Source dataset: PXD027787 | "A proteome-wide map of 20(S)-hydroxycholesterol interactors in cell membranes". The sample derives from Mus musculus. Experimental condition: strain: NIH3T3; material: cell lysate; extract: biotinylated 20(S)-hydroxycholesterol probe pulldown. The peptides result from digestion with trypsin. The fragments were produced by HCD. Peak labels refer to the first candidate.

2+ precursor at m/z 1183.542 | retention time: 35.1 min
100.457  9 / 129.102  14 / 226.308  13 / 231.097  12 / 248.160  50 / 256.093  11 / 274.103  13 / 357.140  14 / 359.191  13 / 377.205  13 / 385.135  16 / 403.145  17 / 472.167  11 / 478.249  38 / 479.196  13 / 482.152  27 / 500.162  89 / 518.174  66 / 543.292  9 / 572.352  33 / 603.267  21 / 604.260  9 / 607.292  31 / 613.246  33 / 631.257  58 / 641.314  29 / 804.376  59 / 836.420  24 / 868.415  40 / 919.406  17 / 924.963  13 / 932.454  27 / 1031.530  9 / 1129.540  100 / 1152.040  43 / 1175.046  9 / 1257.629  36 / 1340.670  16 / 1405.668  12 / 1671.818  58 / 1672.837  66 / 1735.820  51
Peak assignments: 248.16 -> y2 | 377.21 -> y3 | 478.25 -> y4 | 641.31 -> y5 | 804.38 -> y6 | 919.41 -> y7 | 1129.54 -> y9 | 1257.63 -> y10 | 1735.82 -> y14 | 868.42 -> y14++ | 924.96 -> y15++ | 274.10 -> b3 | 403.15 -> b4 | 518.17 -> b5 | 631.26 -> b6 | 129.10 -> y1-H2O | 359.19 -> y3-H2O | 1340.67 -> y11-CH4SO | 1671.82 -> y14-CH4SO | 836.42 -> y14-CH4SO++ | 256.09 -> b3-H2O | 385.14 -> b4-H2O | 500.16 -> b5-H2O | 613.25 -> b6-H2O | 231.10 -> internal-TE | 479.20 -> internal-PYAM[Oxidation] | 607.29 -> internal-PYAM[Oxidation]K
Sequence: N[Deamidated]GTEDLPYAM[Oxidation]KPIDYYTETK
Reliability: very strong
Other possibilities: none
Mods: deamidation on N1 and oxidation on M10
Explained intensity: 75%
Backbone bonds with an ion: 12 of 19
From protein: Sterol-4-alpha-carboxylate 3-dehydrogenase, decarboxylating (Nsdhl, Q9R1J0)
Protein positions: 146-165
Organism: Mus musculus
Precursor neutral mass: 2365.069 Da